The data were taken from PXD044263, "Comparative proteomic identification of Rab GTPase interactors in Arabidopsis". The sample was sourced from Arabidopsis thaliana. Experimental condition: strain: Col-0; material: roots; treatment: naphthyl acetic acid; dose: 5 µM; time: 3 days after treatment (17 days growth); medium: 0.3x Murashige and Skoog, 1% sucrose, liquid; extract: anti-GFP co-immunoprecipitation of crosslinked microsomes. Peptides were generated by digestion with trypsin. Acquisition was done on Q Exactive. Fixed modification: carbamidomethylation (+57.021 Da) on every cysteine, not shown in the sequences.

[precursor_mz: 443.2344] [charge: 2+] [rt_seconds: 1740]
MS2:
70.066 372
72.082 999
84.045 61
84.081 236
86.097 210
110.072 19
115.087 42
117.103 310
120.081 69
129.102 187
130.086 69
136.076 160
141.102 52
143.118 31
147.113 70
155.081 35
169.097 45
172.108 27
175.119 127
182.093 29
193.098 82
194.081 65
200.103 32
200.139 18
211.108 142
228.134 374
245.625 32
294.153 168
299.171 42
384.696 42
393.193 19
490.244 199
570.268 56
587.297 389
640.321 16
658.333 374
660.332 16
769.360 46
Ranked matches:
#1 VQAPPMSR: 99%
Mods: none | Chemical formula: C37H64N12O11S | Monoisotopic mass: 884.4538 Da | Explained intensity: 69% | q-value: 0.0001 | Precursor neutral mass: 884.454 Da | Residues whose order the peaks leave open: V1-Q2, M6-S7
Labelled peaks: y1 at 175.119, y3 at 393.193, y4 at 490.244, y4++ at 245.625, y5 at 587.297, y5++ at 294.153, y6 at 658.333, b2 at 228.134, b3 at 299.171, y5-NH3 at 570.268, y6-H2O at 640.321, y7-NH3 at 769.360, y7-H2O++ at 384.696, b2-NH3 at 211.108, a2 at 200.139, AP-CO internal at 141.102, AP internal at 169.097, QA-CO internal at 172.108, QA internal at 200.103, P immonium at 70.066, V immonium at 72.082, Q-NH3 immonium at 84.045